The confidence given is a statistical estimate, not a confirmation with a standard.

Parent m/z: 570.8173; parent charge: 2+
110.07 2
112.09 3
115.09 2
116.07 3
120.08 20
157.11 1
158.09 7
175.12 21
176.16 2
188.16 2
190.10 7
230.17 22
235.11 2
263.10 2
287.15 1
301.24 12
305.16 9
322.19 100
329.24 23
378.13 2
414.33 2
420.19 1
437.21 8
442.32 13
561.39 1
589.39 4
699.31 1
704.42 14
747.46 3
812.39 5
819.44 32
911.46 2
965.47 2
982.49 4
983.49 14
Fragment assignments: y1 175.12, y2 322.19, y3 437.21, y5 699.31, y6 812.39, b1 329.24, b2 442.32, b3 589.39, b4 704.42, b5 819.44, y1-18 157.11, y1-17 158.09, y2-17 305.16, y3-17 420.19, a1 301.24, a2 414.33, a3 561.39, internal FD-28 235.11, internal FD 263.10, internal FDD 378.13, immonium R-17 112.09, immonium F 120.08, intact tag 230.17
Call: (tmt)-VIFDDFR (0.99)
Modifications: a TMT 6/10/11-plex tag on the N-terminus; Monoisotopic mass: 1139.6178 Da; Precursor error: +2.0 ppm; Intensity explained: 88%; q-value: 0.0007; Source protein: Dolichyl-diphosphooligosaccharide--protein glycosyltransferase subunit STT3A (NEMVEDRAFT_v1g180767, A7RQD2); Position in protein: 510-516; Neutral mass: 1139.620 Da; Stretches of unproven order: none

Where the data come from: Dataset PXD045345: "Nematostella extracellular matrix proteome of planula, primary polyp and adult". Sample source (organism): Nematostella vectensis. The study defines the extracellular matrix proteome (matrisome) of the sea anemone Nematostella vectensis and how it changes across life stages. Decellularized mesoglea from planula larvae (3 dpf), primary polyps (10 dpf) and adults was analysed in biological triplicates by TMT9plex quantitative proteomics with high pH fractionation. Sample conditions: material: decellularized mesoglea (extracellular matrix). The peptides result from digestion with trypsin. What were the spectra measured on? Q Exactive.